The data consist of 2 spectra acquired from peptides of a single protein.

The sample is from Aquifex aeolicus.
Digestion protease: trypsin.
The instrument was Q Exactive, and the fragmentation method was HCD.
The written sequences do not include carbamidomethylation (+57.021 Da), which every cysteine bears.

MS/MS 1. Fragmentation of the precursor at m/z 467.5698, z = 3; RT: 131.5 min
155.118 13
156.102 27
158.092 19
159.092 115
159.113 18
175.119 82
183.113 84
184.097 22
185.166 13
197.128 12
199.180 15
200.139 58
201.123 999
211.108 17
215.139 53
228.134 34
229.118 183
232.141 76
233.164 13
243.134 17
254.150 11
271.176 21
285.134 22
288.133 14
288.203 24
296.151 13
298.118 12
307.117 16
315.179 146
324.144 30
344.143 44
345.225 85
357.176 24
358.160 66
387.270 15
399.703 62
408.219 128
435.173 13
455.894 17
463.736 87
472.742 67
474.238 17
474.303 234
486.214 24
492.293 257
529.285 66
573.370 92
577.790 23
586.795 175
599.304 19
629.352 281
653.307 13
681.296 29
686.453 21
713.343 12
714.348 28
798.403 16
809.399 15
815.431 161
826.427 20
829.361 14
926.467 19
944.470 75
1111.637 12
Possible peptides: {"DLDLEWHFIGR": "99%"}
Labelled peaks: [(175.12, "y1"), (232.14, "y2"), (345.23, "y3"), (492.29, "y4"), (629.35, "y5"), (315.18, "y5²⁺"), (815.43, "y6"), (408.22, "y6²⁺"), (944.47, "y7"), (472.74, "y7²⁺"), (529.29, "y8²⁺"), (586.80, "y9²⁺"), (229.12, "b2"), (344.14, "b3"), (158.09, "y1-NH3"), (798.40, "y6-NH3"), (399.70, "y6-NH3²⁺"), (926.47, "y7-H2O"), (463.74, "y7-H2O²⁺"), (577.79, "y9-H2O²⁺"), (211.11, "b2-H2O"), (201.12, "a2"), (215.14, "int(LE-CO)"), (243.13, "int(LE)"), (285.13, "int(HF)"), (296.15, "int(WH-CO)"), (324.14, "int(WH)"), (358.16, "int(DLE)"), (159.09, "immonium W")]

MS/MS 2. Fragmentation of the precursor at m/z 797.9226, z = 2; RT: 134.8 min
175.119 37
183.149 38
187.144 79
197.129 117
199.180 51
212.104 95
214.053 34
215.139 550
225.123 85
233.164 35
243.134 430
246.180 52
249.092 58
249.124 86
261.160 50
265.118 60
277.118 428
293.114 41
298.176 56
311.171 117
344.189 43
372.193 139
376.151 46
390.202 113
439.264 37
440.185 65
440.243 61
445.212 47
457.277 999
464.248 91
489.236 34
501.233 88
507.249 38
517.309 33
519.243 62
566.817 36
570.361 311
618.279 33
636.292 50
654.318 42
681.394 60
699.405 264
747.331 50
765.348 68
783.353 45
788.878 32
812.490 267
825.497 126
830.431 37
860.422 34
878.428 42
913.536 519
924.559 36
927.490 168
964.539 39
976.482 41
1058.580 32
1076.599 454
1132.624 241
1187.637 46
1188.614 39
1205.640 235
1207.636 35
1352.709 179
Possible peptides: {"ELFEYTLELPNVK": "99%"}
Labelled peaks: [(246.18, "y2"), (457.28, "y4"), (570.36, "y5"), (699.41, "y6"), (812.49, "y7"), (913.54, "y8"), (1076.60, "y9"), (1205.64, "y10"), (1352.71, "y11"), (243.13, "b2"), (390.20, "b3"), (519.24, "b4"), (783.35, "b6"), (439.26, "y4-H2O"), (681.39, "y6-H2O"), (1058.58, "y9-H2O"), (1187.64, "y10-H2O"), (1188.61, "y10-NH3"), (225.12, "b2-H2O"), (372.19, "b3-H2O"), (501.23, "b4-H2O"), (765.35, "b6-H2O"), (878.43, "b7-H2O"), (215.14, "a2"), (212.10, "int(PN)"), (233.16, "int(LF-CO)"), (249.12, "int(FE-CO)"), (261.16, "int(LF)"), (265.12, "int(YT)"), (277.12, "int(FE)"), (293.11, "int(EY)"), (311.17, "int(PNV)"), (440.19, "int(FEY)"), (507.25, "int(EYTL)")]

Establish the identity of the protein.
Pyridoxal phosphate homeostasis protein (aq_274, O66631).

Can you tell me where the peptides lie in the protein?
DLDLEWHFIGR (70-80), ELFEYTLELPNVK (143-155).

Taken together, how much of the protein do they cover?
24 of 228 residues covered (11%).